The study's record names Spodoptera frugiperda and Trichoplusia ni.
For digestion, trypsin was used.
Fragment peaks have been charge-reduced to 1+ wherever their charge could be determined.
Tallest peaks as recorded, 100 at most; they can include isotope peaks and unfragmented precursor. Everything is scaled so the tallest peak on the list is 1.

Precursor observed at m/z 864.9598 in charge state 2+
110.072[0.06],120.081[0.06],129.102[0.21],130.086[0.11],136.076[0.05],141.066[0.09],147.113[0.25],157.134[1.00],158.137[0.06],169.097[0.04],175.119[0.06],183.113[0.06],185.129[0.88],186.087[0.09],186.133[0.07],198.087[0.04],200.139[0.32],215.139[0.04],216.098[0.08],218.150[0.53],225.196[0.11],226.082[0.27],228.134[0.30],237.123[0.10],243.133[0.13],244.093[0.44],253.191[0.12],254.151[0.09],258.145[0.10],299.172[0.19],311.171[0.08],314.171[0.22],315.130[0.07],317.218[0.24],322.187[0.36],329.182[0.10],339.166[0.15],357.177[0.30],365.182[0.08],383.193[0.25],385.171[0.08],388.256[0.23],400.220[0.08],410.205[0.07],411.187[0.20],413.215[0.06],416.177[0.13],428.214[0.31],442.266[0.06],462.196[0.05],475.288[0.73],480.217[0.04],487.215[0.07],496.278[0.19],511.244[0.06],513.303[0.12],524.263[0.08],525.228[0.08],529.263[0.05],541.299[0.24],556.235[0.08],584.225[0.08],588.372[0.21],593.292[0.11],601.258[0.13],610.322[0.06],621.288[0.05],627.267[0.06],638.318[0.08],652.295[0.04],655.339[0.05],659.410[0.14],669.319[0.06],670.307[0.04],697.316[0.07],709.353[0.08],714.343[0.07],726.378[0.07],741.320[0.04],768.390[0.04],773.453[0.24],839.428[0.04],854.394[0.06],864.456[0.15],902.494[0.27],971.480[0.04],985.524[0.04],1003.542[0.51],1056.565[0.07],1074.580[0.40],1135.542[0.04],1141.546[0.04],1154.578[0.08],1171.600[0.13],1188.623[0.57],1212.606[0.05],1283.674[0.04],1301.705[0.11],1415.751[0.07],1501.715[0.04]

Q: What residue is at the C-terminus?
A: Lysine (K).

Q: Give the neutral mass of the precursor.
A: 1727.905 Da, the result of (m/z minus 1.00728) times 2.

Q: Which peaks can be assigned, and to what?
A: 157.134 [a2+]; 185.129 [b2+]; 475.288 [y5+]; 1188.623 [y12+]; 218.150 [y2+]; 1003.542 [y10+]; 244.093 [internal-EN]; 1074.580 [y11+]; 200.139 [y2-H2O+]; 428.214 [b4+]; 357.177 [internal-LEN]; 228.134 [internal-NL]; 902.494 [y9+]; 226.082 [internal-EN-H2O]; 147.113 [y1+]; 541.299 [b5+]; 773.453 [y8+]; 317.218 [y3+]; 388.256 [y4+]; 314.171 [b3+]; 129.102 [y1-H2O+]; 588.372 [y6+]; 411.187 [b4-NH3+]; 299.172 [internal-LNA]; 339.166 [internal-LEN-H2O]; 659.410 [y7+]; 1171.600 [y12-NH3+]; 416.177 [internal-NATE]; 243.133 [internal-LE]; 513.303 [a5+]; 1301.705 [y13+]; 130.086 [y1-NH3+]; 258.145 [internal-SAV]; 329.182 [internal-SAVA]; 186.087 [internal-NA]; 709.353 [b7-NH3+]; 638.318 [b6-NH3+]; 216.098 [internal-EN-CO]; 400.220 [a4+]; 1415.751 [y14+]; 315.130 [internal-ENA]; 1056.565 [y11-H2O+]; 726.378 [b7+]; 410.205 [b4-H2O+]; 186.133 [b2+ M+1]; 158.137 [a2+ M+1]; 413.215 [internal-NLNA]; 655.339 [b6+]; 985.524 [y10-H2O+]; 215.139 [internal-LE-CO]; 1141.546 [b11+]

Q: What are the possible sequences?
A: ALENLNATENAISAVAK, 0.99

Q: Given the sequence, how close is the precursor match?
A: The theoretical m/z is 864.9600, which gives an error of -0.2 ppm.

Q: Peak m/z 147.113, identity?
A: The signal at m/z 147.113 corresponds to y1+, namely the last residue (K), charge 1+.